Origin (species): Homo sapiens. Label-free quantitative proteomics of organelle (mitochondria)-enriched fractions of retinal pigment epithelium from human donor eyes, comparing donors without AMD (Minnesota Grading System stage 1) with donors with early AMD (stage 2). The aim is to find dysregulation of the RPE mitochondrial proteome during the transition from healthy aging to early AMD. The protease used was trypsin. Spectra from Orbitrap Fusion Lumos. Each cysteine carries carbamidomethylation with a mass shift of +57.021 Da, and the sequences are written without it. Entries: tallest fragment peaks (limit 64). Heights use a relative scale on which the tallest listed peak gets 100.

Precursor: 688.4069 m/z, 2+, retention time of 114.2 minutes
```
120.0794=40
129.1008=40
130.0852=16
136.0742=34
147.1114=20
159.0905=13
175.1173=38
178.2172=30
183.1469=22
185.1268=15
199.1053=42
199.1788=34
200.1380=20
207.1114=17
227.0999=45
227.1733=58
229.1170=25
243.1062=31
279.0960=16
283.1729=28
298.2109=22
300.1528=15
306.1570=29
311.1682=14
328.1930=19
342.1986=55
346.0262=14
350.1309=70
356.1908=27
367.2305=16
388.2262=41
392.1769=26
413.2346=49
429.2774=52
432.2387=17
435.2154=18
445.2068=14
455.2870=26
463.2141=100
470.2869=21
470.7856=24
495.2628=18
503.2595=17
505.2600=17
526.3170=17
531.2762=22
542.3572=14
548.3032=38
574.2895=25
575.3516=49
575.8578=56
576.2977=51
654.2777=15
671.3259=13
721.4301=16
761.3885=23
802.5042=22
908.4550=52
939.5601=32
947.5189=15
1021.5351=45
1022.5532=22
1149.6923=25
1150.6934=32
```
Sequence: PEPLHFLLPGKK
How sure: near certain
Modifications: none
Intensity explained: 34%
Cleavages seen: 6 of 11
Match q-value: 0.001
Source protein: Ufm1-specific protease 2 (UFSP2, Q9NUQ7)
Residues: 196-207
Peak labels: 120.0794 (F immonium), 129.1008 (y1-H2O), 130.0852 (y1-NH3), 147.1114 (y1), 199.1053 (a2), 227.0999 (b2), 283.1729 (int. PGK), 429.2774 (y4), 470.2869 (y8²⁺), 470.7856 (y8²⁺+i), 495.2628 (int. PLHF), 542.3572 (y5), 574.2895 (b5), 575.3516 (y10²⁺), 575.8578 (y10²⁺+i), 721.4301 (int. PLHFLL), 802.5042 (y7), 939.5601 (y8), 947.5189 (b8), 1149.6923 (y10), 1150.6934 (y10+i)